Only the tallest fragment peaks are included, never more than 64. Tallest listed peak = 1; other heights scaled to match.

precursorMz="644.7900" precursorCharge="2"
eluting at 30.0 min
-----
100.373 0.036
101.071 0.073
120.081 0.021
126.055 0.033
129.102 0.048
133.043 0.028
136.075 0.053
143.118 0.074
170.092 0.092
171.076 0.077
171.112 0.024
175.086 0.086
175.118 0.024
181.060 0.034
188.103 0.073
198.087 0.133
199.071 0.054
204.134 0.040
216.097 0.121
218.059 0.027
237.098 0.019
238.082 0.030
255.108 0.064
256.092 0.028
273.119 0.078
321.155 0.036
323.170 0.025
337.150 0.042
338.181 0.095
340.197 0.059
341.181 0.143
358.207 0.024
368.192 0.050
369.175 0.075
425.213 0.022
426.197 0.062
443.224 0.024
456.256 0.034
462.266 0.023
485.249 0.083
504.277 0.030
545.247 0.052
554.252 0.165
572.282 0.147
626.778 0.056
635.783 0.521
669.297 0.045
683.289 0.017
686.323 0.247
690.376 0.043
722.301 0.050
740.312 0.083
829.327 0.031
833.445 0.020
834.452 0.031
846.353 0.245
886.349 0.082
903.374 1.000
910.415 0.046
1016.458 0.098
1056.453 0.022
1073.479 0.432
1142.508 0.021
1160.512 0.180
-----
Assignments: 101.07 [a1], 120.08 [immonium F], 133.04 [immonium C(cam)], 136.08 [immonium Y], 143.12 [int(GL-CO)], 171.11 [int(GL)], 188.10 [a2], 198.09 [b2-H2O], 199.07 [b2-NH3], 216.10 [b2], 218.06 [int(GC[Carbamidomethyl])], 255.11 [b3-H2O], 256.09 [b3-NH3], 273.12 [b3], 321.16 [y2-NH3], 338.18 [y2], 368.19 [b4-H2O], 369.18 [b4-NH3], 425.21 [b5-H2O], 426.20 [b5-NH3], 443.22 [b5], 485.25 [y3], 545.25 [b10-H2O²⁺], 554.25 [b10²⁺], 572.28 [y4], 635.78 [precursor-H2O²⁺], 669.30 [y5-NH3], 686.32 [y5], 829.33 [y6-NH3], 846.35 [y6], 886.35 [y7-NH3], 903.37 [y7], 1016.46 [y8], 1056.45 [y9-NH3], 1073.48 [y9], 1142.51 [y10-H2O], 1160.51 [y10]
First choice: QSGLGC[Carbamidomethyl]NSFRY (very strong, 99%)
Modified residues: carbamidomethylation on C6
Elemental formula: C54H81N17O18S
Calculated mass: 1287.5666 Da
Explained intensity: 79%
Bonds covered: 10 of 10
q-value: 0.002
Protein's organism: Homo sapiens
Order taken from the database: none

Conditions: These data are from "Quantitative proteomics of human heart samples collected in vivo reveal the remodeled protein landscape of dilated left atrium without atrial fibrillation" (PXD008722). The sample was prepared from Homo sapiens. Sample conditions: material: right atrium biopsy; clinical group: mitral valve regurgitation; fraction: 11. Enzyme: trypsin. The spectra come from Q Exactive, and fragmentation was by HCD.